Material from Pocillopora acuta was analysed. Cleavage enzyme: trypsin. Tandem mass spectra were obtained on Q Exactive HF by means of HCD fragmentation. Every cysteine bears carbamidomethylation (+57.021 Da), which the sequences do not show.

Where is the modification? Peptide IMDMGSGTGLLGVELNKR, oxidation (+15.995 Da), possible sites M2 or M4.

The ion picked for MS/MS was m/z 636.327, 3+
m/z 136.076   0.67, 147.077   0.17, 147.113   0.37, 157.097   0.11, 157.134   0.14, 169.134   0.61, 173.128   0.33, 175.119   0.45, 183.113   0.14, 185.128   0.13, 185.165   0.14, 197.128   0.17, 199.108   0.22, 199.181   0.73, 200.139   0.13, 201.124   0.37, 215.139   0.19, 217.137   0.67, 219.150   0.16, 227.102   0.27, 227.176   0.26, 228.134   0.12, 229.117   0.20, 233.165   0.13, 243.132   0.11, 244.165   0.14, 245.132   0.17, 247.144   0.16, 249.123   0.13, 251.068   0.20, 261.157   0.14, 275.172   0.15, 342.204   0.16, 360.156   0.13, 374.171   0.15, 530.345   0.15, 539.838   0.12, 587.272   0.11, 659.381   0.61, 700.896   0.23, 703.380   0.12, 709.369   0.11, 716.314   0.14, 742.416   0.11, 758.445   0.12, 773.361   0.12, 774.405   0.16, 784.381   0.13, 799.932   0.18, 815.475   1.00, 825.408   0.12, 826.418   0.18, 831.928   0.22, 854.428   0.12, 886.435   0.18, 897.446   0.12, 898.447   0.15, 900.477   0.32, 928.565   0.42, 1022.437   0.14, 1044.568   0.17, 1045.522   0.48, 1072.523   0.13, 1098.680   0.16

When tested against b(2) at 245.132, y(15)++ at 774.405 and y(16)++ at 831.928, the placement at M4 holds and the placement at M2 does not. The peptide is IMDM[Oxidation]GSGTGLLGVELNKR, with the modification on M4.

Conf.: 0.99
Fragment ions: y(1) = 175.119, y(4) = 530.345, y(5) = 659.381, y(6) = 758.445, y(7) = 815.475, y(8) = 928.565, y(10) = 1098.680, y(14)++ = 700.896, y(15)++ = 774.405, y(16)++ = 831.928, y(17)++ = 897.446, b(2) = 245.132, b(3) = 360.156, y(15)-CH4SO++ = 742.416, y(16)-CH4SO++ = 799.932, a(2) = 217.137, int. VEL = 342.204